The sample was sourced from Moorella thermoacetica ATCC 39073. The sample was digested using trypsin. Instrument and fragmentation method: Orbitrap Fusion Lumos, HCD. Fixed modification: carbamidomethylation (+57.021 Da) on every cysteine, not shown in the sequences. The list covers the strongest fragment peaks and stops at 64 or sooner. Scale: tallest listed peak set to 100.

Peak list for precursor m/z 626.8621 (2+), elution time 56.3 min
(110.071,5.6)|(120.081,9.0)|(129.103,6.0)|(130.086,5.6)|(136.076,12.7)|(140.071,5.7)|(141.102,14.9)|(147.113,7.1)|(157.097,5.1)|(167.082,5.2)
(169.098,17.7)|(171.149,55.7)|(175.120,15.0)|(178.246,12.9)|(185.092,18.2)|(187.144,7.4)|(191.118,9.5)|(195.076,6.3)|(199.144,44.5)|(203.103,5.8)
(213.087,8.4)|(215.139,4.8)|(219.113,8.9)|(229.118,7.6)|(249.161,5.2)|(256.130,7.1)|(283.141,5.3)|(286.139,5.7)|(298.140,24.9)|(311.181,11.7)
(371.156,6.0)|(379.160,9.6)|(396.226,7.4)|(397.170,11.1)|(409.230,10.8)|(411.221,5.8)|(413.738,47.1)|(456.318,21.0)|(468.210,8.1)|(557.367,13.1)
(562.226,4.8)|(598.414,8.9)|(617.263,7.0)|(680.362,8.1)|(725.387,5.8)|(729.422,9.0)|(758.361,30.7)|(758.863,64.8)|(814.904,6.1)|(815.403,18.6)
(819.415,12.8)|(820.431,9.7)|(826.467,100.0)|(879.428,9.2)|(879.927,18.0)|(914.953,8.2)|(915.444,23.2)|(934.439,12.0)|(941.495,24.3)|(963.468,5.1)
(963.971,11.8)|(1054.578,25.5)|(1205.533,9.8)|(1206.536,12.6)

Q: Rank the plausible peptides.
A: VVIDPGDTPLVK (near certain, 99%)

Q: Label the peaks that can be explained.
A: 826.467 y8, 171.149 a2, 413.738 y8^2, 199.144 b2, 1054.578 y10, 941.495 y9, 456.318 y4, 557.367 y5, 468.210 PGDTP internal, 147.113 y1, 371.156 PGDT internal, 129.103 y1-18, 130.086 y1-17

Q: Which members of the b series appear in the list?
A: b2.

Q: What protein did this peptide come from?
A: DNA-directed RNA polymerase subunit beta' (rpoC, Q2RFP0), residues 135 to 146 (shared; other genes: 1).